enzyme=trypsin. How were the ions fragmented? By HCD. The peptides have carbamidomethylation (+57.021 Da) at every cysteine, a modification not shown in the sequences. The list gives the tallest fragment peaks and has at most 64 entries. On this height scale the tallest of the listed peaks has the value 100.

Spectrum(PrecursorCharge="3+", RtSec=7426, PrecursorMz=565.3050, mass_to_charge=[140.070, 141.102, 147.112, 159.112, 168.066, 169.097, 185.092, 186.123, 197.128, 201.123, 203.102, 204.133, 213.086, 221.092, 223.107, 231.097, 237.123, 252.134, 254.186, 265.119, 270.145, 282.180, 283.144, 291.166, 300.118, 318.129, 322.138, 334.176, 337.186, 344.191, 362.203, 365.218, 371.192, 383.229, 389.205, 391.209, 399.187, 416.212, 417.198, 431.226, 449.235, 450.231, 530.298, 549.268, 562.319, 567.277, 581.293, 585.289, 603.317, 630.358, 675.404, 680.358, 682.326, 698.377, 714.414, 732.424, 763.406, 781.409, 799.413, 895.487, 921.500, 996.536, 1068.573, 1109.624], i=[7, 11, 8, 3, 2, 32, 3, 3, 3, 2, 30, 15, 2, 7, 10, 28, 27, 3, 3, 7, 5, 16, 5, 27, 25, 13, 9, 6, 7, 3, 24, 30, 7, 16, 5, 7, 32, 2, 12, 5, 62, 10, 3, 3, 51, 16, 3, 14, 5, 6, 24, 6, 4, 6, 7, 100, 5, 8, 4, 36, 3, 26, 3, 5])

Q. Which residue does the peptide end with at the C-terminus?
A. The residue is lysine (K).

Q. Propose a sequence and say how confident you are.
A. TESVPAITYGLLSASGK
P(correct): 0.99

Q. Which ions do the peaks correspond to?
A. internal PA-CO = 141.102, y1 = 147.112, internal PA = 169.097, y2-H2O = 186.123, internal VP = 197.128, internal LS = 201.123, a2 = 203.102, y2 = 204.133, b2-H2O = 213.086, internal YG = 221.092, b2 = 231.097, internal TY-CO = 237.123, internal TY = 265.119, internal PAI = 282.180, y3 = 291.166, b3-H2O = 300.118, b3 = 318.129, internal TYG = 322.138, internal YGL = 334.176, y4-H2O = 344.191, y4 = 362.203, internal PAIT = 383.229, a4 = 389.205, b4-H2O = 399.187, b4 = 417.198, y5-H2O = 431.226, y5 = 449.235, y6 = 562.319, b6-H2O = 567.277, b6 = 585.289, internal PAITYG = 603.317, y13-H2O^2+ = 630.358, y7 = 675.404, b7-H2O = 680.358, b7 = 698.377, y8-H2O = 714.414, y8 = 732.424, b8-H2O = 781.409, b8 = 799.413, y9 = 895.487, y10 = 996.536, y11 = 1109.624

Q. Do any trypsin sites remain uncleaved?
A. Missed sites: 0.

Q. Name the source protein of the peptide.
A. Uncharacterized protein (Bd2587, Q6MK27, Bdellovibrio bacteriovorus), residues 55 to 71.